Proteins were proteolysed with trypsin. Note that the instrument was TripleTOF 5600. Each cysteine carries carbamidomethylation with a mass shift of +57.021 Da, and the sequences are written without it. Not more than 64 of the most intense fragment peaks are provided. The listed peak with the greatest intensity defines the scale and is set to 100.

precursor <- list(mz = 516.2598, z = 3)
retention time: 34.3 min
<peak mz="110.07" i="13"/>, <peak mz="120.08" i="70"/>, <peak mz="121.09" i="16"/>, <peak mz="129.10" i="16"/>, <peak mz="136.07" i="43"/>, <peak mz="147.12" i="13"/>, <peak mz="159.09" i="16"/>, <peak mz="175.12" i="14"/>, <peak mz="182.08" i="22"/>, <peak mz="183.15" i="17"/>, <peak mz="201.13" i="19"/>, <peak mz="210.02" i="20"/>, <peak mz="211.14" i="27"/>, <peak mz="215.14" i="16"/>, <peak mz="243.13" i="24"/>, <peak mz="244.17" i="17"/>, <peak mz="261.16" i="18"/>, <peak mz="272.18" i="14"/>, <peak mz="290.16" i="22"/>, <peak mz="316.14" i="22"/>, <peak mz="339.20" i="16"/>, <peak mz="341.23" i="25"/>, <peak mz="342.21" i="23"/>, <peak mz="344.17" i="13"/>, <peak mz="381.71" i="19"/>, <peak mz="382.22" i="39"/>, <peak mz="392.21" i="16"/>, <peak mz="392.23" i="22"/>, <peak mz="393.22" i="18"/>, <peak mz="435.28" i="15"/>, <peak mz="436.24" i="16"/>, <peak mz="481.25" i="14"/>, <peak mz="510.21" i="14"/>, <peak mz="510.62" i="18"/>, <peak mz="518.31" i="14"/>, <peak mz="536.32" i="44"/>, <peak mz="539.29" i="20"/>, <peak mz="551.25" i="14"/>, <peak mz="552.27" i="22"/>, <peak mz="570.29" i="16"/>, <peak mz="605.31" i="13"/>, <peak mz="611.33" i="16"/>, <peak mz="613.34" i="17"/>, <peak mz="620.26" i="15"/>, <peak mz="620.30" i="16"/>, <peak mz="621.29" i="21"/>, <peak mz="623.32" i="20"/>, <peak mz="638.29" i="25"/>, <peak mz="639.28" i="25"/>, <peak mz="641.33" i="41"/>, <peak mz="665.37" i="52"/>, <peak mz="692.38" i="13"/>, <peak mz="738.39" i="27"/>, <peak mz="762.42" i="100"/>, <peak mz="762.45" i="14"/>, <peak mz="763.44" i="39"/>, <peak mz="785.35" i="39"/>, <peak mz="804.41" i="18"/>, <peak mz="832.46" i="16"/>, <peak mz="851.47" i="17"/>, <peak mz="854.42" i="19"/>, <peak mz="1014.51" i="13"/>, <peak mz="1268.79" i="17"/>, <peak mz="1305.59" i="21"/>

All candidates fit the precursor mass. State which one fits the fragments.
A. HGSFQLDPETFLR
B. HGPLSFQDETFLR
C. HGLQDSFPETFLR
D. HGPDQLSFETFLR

Best fit: C

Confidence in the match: near certain
Annotation: y(1) (175.12); y(3) (435.28); y(4) (536.32); y(5) (665.37); y(6) (762.42); y(6)(2+) (381.71); y(10)(2+) (620.30); b(5) (551.25); b(6) (638.29); b(7) (785.35); y(4)-H2O (518.31); b(3)-H2O (290.16); b(11)-H2O(2+) (621.29); immonium H (110.07); immonium F (120.08)